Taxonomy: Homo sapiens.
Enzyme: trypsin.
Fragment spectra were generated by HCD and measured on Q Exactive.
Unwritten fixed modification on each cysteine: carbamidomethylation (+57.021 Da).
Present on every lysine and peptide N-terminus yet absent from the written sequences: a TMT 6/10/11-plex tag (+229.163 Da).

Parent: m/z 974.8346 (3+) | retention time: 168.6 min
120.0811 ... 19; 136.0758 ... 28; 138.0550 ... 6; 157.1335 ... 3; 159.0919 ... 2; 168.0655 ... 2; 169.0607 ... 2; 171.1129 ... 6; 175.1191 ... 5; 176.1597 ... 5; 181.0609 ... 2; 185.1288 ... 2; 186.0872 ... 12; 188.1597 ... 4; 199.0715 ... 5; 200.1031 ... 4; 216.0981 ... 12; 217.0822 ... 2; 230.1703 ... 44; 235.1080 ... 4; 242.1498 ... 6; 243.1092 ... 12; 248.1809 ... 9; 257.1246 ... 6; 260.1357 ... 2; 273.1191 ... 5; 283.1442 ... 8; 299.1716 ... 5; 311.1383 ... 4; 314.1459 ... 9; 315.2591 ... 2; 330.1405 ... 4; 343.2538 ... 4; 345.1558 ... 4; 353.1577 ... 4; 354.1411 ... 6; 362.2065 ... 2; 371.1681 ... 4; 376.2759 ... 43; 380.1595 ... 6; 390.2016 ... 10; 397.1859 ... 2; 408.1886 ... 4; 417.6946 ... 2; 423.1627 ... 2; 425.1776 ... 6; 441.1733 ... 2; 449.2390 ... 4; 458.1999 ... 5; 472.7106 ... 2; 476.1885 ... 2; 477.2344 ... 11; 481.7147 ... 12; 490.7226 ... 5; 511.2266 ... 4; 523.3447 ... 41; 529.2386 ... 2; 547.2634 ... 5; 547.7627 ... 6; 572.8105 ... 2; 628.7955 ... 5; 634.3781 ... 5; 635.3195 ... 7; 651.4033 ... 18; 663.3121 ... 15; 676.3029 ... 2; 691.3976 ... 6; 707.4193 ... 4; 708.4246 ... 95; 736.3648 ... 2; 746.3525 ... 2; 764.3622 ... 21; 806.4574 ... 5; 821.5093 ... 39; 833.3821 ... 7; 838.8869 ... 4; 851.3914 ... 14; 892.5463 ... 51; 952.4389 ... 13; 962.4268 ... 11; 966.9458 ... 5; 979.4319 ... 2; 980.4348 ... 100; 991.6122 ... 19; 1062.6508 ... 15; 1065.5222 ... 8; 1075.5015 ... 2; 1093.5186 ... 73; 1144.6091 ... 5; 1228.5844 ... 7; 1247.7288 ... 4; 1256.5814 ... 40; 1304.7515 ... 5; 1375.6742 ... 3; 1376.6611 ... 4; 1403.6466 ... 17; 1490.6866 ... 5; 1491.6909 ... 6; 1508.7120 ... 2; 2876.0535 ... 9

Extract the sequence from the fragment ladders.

The precursor ion (m/z 974.8346, charge 3+) has a neutral mass of 2921.482 Da.

The y ions, taken from the C-terminus, build up from water plus a proton (19.018):
y1 376.2759: +357.2581 = K(+229.16)
y2 523.3447: +147.0688 = F
y3 651.4033: +128.0586 = Q
y4 708.4246: +57.0213 = G
y5 821.5093: +113.0847 = L/I
y6 892.5463: +71.0370 = A
y7 991.6122: +99.0659 = V
y8 1062.6508: +71.0386 = A
y10 1247.7288: +185.0780 = a gap consistent with A + N, or G + Q
y11 1304.7515: +57.0227 = G
From the last y ion up to MH+: 1617.74 = a stretch of undetermined residues

b fragments, read from the N-terminus, starting with one proton (1.007):
b1 390.2016: +389.1943 = C(+57.02) with the terminal +229.16
b2 477.2344: +87.0328 = S
b3 663.3121: +186.0777 = W
b4 764.3622: +101.0501 = T
b5 851.3914: +87.0292 = S
b6 980.4348: +129.0434 = E
b7 1093.5186: +113.0838 = L/I
b8 1256.5814: +163.0628 = Y
b9 1403.6466: +147.0652 = F
b10 1490.6866: +87.0400 = S

Between the cleavages of b 1490.6866 and y 1304.7515, by the precursor mass: 128.06 = Q

That gives CSWTSELYFSQG<gap 185.0780>AVALGQFK; these steps do not settle the rest. Any L could be I.

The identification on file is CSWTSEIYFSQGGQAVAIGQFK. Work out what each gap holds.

GQ weighs 185.080, for the gap of 185.0780.
The whole peptide comes to 2921.479 Da, against 2921.482 measured.

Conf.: 0.99
Ions assigned: {"b6": 980.4348, "y4": 708.4246, "b7": 1093.5186, "y6": 892.5463, "cleaved tag": 230.1703, "y1": 376.2759, "y2": 523.3447, "b8": 1256.5814, "y5": 821.5093, "imm(Y)": 136.0758, "b4": 764.3622, "imm(F)": 120.0811, "y7": 991.6122, "y3": 651.4033, "b9": 1403.6466, "y8": 1062.6508, "b3": 663.3121, "b5": 851.3914, "a6": 952.4389, "int(QGG)": 243.1092, "int(SQ)": 216.0981, "int(QG)": 186.0872, "b2": 477.2344, "b6-H2O": 962.4268, "b1": 390.2016, "int(GGQA)": 314.1459, "a7": 1065.5222, "int(YF-CO)": 283.1442, "a3": 635.3195, "a8": 1228.5844, "b5-H2O": 833.3821, "b10 iso1": 1491.6909, "int(AV)": 171.1129, "int(GQA)": 257.1246, "int(AVA)": 242.1498, "y4-NH3": 691.3976, "y11": 1304.7515, "int(SE-H2O)": 199.0715, "b10": 1490.6866, "int(SQG)": 273.1191, "y3-NH3": 634.3781, "int(QAV)": 299.1716, "int(FS)": 235.1080, "int(YF)": 311.1383, "int(QGGQ)": 371.1681, "int(QA)": 200.1031, "int(SQGG)": 330.1405, "a2": 449.2390, "y10": 1247.7288, "int(AI-CO)": 157.1335, "int(AI)": 185.1288, "imm(W)": 159.0919, "int(SE)": 217.0822, "a1": 362.2065, "a4": 736.3648, "b7-H2O": 1075.5015, "b4-H2O": 746.3525}